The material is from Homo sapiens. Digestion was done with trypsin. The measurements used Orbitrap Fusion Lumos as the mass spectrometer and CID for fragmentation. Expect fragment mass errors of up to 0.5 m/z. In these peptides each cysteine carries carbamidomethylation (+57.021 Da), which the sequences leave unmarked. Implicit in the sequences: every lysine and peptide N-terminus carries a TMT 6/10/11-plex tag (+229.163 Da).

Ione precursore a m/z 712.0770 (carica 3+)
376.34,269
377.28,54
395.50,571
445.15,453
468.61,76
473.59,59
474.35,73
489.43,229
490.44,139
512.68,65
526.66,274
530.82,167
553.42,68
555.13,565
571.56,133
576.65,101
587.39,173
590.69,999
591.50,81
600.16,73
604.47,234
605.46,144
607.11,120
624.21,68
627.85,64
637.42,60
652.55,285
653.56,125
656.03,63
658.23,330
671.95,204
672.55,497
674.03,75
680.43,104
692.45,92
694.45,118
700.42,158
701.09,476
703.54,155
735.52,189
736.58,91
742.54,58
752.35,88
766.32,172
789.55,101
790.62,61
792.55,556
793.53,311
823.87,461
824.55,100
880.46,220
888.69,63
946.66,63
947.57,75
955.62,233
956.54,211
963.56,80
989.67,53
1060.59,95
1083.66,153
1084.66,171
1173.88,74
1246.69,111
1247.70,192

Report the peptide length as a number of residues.
15 residues.

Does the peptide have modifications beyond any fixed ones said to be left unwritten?
Modifications to report: none.

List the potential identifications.
* PLLVHVYGAYGMDLK (confidence 0.99)

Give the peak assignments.
590.69: b(9)++
395.50: b(5)++
555.13: b(8)++
792.55: y(5)
823.87: b(13)++
445.15: b(6)++
793.53: y(5) isotope
652.55: b(4)
526.66: b(7)++
376.34: y(1)
604.47: y(3)
955.62: y(6)
489.43: y(2)
880.46: b(14)++
671.95: b(10)++
735.52: y(4)
587.39: y(3)-NH3
766.32: b(12)++
700.42: b(11)++
1083.66: y(8)
653.56: b(4) isotope
1246.69: y(9)
789.55: b(5)
736.58: y(4) isotope
553.42: b(3)
888.69: b(6)
790.62: b(5) isotope
377.28: y(1) isotope

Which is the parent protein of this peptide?
Prolyl endopeptidase-like (PREPL, Q4J6C6), residues 473 to 487.